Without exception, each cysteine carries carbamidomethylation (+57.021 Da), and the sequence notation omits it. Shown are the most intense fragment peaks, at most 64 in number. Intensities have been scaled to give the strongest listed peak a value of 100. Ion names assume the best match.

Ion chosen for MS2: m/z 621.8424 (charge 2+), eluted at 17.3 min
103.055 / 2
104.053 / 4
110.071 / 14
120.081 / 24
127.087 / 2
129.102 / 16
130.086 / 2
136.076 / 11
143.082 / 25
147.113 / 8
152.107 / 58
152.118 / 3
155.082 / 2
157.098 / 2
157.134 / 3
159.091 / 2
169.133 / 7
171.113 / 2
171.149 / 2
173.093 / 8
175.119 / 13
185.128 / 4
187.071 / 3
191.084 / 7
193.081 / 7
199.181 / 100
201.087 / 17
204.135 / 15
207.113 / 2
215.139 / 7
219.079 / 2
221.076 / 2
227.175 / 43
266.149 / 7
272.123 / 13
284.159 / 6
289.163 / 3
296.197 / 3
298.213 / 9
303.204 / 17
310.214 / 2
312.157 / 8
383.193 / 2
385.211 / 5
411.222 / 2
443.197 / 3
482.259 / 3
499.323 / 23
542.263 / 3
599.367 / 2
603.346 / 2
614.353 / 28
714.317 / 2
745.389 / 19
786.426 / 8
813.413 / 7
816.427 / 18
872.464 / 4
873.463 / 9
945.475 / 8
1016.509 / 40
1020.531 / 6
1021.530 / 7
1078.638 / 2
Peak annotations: 147.11 -> y1+, 204.14 -> y2+, 303.20 -> y3+, 499.32 -> y4+, 614.35 -> y5+, 745.39 -> y6+, 816.43 -> y7+, 945.48 -> y8+, 1016.51 -> y9+, 227.18 -> b2+, 298.21 -> b3+, 129.10 -> y1-H2O+, 130.09 -> y1-NH3+, 1021.53 -> b9-H2O+, 199.18 -> a2+, 157.10 -> int(VG), 157.13 -> int(IA-CO), 173.09 -> int(AE-CO), 185.13 -> int(IA), 201.09 -> int(AE), 272.12 -> int(AEA), 284.16 -> int(DK(+68.03)-CO), 296.20 -> int(K(+68.03)V), 312.16 -> int(DK(+68.03)), 385.21 -> int(IAEA), 411.22 -> int(DK(+68.03)V), 443.20 -> int(MDK(+68.03)), 542.26 -> int(MDK(+68.03)V), 104.05 -> imm. M
Peptide call: LIAEAMDK(+68.03)VGK
Probability correct: 0.99
Runners-up: none in contention
Modified residues: crotonylation on K8
Formula: C55H95N13O17S
Calculated mass: 1241.6690 Da
Precursor mass error: +1.0 ppm
Intensity explained: 63%
Bonds covered: 9 of 10
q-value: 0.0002
Protein: Chaperonin GroEL (groEL, P0A6F7)
Protein positions: 161-171
Species: Escherichia coli
Measured neutral mass: 1241.670 Da
Stretches of unproven order: none

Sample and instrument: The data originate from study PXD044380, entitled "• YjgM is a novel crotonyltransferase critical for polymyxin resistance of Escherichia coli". The biological material was derived from Escherichia coli. Conditions of this sample: material: whole-cell protein; genotype: wild type; extract: crotonyl-lysine peptide enrichment. The protease here was trypsin. Mass spectrometer Q Exactive, fragmentation HCD.